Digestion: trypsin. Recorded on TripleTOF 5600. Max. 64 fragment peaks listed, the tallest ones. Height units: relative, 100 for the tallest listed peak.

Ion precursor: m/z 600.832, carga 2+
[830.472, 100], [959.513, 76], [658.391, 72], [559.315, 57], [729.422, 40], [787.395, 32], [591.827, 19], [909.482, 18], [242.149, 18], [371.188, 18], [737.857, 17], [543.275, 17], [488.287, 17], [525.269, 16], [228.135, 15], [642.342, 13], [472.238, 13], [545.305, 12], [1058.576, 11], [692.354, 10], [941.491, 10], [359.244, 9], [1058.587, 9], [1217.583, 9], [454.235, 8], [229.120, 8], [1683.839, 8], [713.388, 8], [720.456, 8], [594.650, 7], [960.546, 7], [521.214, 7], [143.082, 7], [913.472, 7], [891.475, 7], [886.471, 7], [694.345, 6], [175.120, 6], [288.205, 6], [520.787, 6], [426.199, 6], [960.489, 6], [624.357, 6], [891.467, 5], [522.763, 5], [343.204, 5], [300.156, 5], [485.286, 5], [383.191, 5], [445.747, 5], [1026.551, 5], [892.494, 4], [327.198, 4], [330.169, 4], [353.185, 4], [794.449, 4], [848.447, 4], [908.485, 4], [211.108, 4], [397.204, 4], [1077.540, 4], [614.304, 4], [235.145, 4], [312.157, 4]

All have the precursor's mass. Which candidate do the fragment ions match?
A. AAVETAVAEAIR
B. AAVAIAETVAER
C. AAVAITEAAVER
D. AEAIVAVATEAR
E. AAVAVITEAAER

A, AAVETAVAEAIR.

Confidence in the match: confident, 99%
Assigned peaks: 830.472 -> y8+ | 959.513 -> y9+ | 658.391 -> y6+ | 559.315 -> y5+ | 729.422 -> y7+ | 591.827 -> parent-H2O++ | 242.149 -> b3+ | 371.188 -> b4+ | 543.275 -> b6+ | 488.287 -> y4+ | 525.269 -> b6-H2O+ | 642.342 -> b7+ | 472.238 -> b5+ | 941.491 -> y9-H2O+ | 359.244 -> y3+ | 1058.587 -> y10+ | 454.235 -> b5-H2O+ | 229.120 -> VE internal | 713.388 -> b8+ | 143.082 -> b2+ | 913.472 -> b10+ | 175.120 -> y1+ | 288.205 -> y2+ | 520.787 -> y10-H2O++ | 624.357 -> b7-H2O+ | 343.204 -> a4+ | 300.156 -> AVE internal | 1026.551 -> b11+ | 330.169 -> VET internal | 353.185 -> b4-H2O+ | 211.108 -> VE-H2O internal | 312.157 -> VET-H2O internal